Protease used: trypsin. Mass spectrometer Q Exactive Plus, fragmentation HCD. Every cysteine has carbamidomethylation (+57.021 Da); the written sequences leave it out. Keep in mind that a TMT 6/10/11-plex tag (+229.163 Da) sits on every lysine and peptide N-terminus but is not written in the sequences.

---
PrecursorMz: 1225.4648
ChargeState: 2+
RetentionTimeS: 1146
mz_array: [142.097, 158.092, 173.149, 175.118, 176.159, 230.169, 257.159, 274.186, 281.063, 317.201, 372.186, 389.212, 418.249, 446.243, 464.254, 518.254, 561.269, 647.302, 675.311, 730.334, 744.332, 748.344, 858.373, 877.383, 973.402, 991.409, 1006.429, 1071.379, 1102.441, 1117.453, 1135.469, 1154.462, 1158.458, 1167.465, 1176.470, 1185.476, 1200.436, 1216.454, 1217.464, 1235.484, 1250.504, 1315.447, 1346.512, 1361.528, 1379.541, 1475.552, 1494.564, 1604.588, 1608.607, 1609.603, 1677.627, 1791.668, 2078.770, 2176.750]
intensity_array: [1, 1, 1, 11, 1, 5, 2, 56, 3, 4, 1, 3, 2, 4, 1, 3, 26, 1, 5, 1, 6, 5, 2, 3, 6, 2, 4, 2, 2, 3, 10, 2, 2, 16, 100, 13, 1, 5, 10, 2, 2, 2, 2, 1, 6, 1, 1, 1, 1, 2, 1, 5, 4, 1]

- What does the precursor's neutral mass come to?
  A neutral mass of 2448.915 Da follows from (m/z − 1.00728) × 2.

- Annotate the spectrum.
  y1-17 158.092, y1 175.118, whole tag 230.169, y2-17 257.159, y2 274.186, b1 317.201, y3-17 372.186, y3 389.212, a2 418.249, b2 446.243, y4 518.254, b3 561.269, y5 647.302, b4 675.311, y6-18 730.334, b5-98 744.332, y6 748.344, b6-98 858.373, y7 877.383, b7-98 973.402, y8 1006.429, b7 1071.379, b8-98 1102.441, y9-18 1117.453, y9 1135.469, precursor-98(2+) 1176.470, precursor-18(2+) 1216.454, b9-98 1217.464, y10 1250.504, b9 1315.447, b10-98 1346.512, y11-18 1361.528, y11 1379.541, b11-98 1475.552, y12 1494.564, b12-98 1604.588, y13 1608.607, y13 13C 1609.603, y14-98 1677.627, y15-98 1791.668, b16-98 2078.770, b16 2176.750

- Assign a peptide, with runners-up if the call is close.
  SEDNS(ph)NDEDEEETEEDVR
Probability correct: 0.99

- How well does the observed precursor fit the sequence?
  m/z (calc) = 1225.4637; error = +0.9 ppm.

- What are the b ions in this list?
  b1, b2, b3, b4, b7, b9 and b16.

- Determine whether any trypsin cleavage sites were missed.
  Count: 0.

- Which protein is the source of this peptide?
  Si:ch211-167b20.8 (ppp1r3f, A0A0R4IXC4), residues 27 to 44 (other genes whose proteins hold it: 1).